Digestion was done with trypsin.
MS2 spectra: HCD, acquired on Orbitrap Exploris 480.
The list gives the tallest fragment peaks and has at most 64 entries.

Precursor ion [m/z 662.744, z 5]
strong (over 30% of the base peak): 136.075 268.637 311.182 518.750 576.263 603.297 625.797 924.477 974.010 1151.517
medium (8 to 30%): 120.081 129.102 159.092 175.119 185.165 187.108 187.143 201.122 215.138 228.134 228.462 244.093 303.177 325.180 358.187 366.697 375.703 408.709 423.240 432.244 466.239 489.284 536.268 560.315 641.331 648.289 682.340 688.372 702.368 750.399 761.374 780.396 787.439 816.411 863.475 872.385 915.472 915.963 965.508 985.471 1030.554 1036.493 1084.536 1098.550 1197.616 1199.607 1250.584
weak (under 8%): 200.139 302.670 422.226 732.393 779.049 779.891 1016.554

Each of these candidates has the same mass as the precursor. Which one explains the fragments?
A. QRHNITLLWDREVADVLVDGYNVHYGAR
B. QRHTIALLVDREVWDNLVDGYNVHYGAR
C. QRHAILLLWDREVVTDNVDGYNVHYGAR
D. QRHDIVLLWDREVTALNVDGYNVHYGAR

Option A, QRHNITLLWDREVADVLVDGYNVHYGAR.

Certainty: 98%
Ion assignments:
136.075	imm Y
159.092	imm W
175.119	y1
187.143	int(IT-CO)
200.139	int(NI-CO)
215.138	int(IT)
228.134	int(NI)
268.637	b4(2+)
303.177	y3
325.180	b5(2+)
366.697	b6-H2O(2+)
375.703	b6(2+)
408.709	y7(2+)
422.226	b3
423.240	b7-H2O(2+)
432.244	b7(2+)
466.239	y4
518.750	y9(2+)
536.268	b4
576.263	y10(2+)
603.297	y5
625.797	y11(2+)
682.340	y12(2+)
702.368	y6
732.393	b6-H2O
750.399	b6
816.411	y7
863.475	b7
915.472	b15-H2O(2+)
915.963	b15-NH3(2+)
924.477	b15(2+)
974.010	b16(2+)
1030.554	b17(2+)
1036.493	y9
1151.517	y10
1250.584	y11